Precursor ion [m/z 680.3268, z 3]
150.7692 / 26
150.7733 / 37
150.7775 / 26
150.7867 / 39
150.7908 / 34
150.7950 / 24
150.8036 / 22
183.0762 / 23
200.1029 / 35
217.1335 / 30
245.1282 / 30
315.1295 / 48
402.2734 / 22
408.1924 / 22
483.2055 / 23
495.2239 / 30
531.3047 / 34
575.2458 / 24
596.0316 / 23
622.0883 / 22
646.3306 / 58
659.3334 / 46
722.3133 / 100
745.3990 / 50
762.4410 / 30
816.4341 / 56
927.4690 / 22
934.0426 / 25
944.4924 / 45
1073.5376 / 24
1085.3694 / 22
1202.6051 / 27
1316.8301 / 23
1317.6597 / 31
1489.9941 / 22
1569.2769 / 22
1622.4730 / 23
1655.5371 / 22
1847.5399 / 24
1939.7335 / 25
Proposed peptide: AQDPYFPFEQAVDVWAR (0.99)
Modifications: none; Monoisotopic mass: 2037.9585 Da; Error: +0.0 ppm; Backbone bonds with an ion: 10 of 16; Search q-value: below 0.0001; Precursor neutral mass: 2037.959 Da; Residues whose order the peaks leave open: A1-Q2, P4-Y5, P7-F8, V14-R17
Interpreted peaks:
y4	531.30
y5	646.33
y6	745.40
y7	816.43
y8	944.49
y9	1073.54
y11	1317.66
y11 2+	659.33
b2	200.10
b3	315.13
b5	575.25
b6	722.31
y8-NH3	927.47
y10-H2O	1202.61
b2-NH3	183.08
int(FP-CO)	217.13
int(FP)	245.13
int(PYF)	408.19

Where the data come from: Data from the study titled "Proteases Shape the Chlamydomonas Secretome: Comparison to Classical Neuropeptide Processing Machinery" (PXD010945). The sample was sourced from Chlamydomonas reinhardtii. Recorded for this sample: material: soluble secretome of mating gametes; extract: SDS-PAGE gel slice, tryptic digest. Proteins were proteolysed with trypsin. Measurements were performed with Orbitrap Fusion as the instrument.